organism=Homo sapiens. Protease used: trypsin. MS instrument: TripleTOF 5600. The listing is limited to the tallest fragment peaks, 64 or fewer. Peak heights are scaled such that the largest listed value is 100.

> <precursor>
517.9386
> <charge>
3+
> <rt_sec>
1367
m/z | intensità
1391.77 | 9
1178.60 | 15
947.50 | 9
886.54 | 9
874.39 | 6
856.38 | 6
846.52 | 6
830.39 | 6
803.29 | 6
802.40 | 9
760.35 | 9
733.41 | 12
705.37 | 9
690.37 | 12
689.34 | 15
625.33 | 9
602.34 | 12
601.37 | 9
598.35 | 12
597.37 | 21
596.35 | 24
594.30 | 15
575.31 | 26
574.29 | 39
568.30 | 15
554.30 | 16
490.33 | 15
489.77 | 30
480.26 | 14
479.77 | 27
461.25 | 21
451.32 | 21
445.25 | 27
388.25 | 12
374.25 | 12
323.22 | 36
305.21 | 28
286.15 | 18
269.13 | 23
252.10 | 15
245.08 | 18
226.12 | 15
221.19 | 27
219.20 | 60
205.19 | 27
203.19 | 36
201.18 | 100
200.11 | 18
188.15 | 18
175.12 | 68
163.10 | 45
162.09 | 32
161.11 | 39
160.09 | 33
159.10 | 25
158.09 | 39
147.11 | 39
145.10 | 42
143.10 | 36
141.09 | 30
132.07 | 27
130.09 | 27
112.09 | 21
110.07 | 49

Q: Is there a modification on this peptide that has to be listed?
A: Yes, specifically an iTRAQ 8-plex tag on the N-terminus.

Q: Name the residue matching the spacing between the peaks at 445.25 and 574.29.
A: The step is 129.04; glutamate (E) has residue mass 129.04 and matches it.

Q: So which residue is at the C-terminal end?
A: R (arginine).

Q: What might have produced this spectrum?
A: [+304.2054]-SSDRLDEAAQR
Reliability: almost certain
Next best: none found

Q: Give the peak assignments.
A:
- y1, 175.12
- y2-17, 286.15
- tag ion, 305.21
- y4, 445.25
- b6^2, 489.77
- y5, 574.29
- b3, 594.30
- b9^2, 625.33
- b10^2, 689.34
- y7, 802.40
- b8, 1178.60

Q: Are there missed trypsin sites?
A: After R4; 1 in total.